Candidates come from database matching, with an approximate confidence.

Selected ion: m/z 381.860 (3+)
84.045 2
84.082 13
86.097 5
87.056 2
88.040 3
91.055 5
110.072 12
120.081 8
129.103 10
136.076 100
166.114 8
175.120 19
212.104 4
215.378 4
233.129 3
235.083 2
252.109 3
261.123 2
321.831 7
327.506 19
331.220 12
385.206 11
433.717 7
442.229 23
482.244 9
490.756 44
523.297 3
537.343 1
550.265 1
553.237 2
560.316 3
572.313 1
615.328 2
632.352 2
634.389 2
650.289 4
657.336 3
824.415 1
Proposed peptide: YPNHSVDRR
Est. probability: 0.99
Modified residues: none
Calculated mass: 1142.5581 Da
Cleavages seen: 6 of 8
Organism: Mus musculus
Measured neutral mass: 1142.558 Da
Assignments:
* 136.076 = imm Y
* 490.756 = y8++
* 442.229 = y7++
* 327.506 = y8+++
* 175.120 = y1
* 110.072 = imm H
* 331.220 = y2
* 385.206 = y6++
* 482.244 = y8-NH3++
* 166.114 = y2++
* 433.717 = y7-NH3++
* 212.104 = internal PN
* 650.289 = internal PNHSVD
* 252.109 = internal NH
* 233.129 = a2
* 88.040 = imm D
* 87.056 = imm N
* 261.123 = b2
* 615.328 = y5-NH3
* 632.352 = y5

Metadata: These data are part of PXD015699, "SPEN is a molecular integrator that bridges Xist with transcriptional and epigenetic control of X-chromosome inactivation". Taxon: Mus musculus. The study asks how the Xist-binding protein SPEN mediates gene silencing during X-chromosome loss of activity in mouse embryos and embryonic stem cells. Proteomics after GFP-trap pull-down from nuclear extracts was used to identify protein partners of SPEN's SPOC domain. Conditions of this sample: material: nuclear extract; extract: GFP-trap immunoprecipitate. The digesting enzyme was trypsin. Instrument and fragmentation method: Q Exactive HF-X, HCD.